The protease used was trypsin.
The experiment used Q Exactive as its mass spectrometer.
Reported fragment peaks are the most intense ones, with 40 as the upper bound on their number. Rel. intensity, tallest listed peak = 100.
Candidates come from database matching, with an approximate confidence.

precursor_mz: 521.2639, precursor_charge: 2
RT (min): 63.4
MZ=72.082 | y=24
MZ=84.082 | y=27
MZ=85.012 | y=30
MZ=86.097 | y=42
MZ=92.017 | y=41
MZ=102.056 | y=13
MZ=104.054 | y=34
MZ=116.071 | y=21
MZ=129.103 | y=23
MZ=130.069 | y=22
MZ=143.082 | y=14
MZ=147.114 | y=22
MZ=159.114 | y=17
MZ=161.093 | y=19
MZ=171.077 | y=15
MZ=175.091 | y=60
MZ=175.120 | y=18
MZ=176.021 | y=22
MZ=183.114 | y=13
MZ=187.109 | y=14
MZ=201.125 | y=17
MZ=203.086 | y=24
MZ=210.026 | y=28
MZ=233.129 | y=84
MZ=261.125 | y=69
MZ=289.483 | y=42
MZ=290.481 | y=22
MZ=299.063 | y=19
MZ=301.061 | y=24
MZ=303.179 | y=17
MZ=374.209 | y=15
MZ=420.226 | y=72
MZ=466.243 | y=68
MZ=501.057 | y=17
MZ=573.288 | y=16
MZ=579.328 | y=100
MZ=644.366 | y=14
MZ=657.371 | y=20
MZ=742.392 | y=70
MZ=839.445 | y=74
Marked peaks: 175.120 [y1 +R] | 303.179 [y3 +GA] | 466.243 [y4 +Y] | 579.328 [y5 +I] | 742.392 [y6 +Y] | 839.445 [y7 +P] | 420.226 [y7++] | 203.086 [b2 +MA] | 175.091 [a2] | 233.129 [PY-CO internal] | 261.125 [PY internal] | 374.209 [PYI internal] | 86.097 [imm L/I] | 104.054 [imm M]
Best hit: MAPYIYGAR
Estimated confidence: almost certain, 99%
Other candidates: n/a
Modified residues: none; Calculated monoisotopic mass: 1040.5113 Da; Precursor mass error: +1.8 ppm; Share of listed intensity explained: 57%; Bonds covered: 6 of 8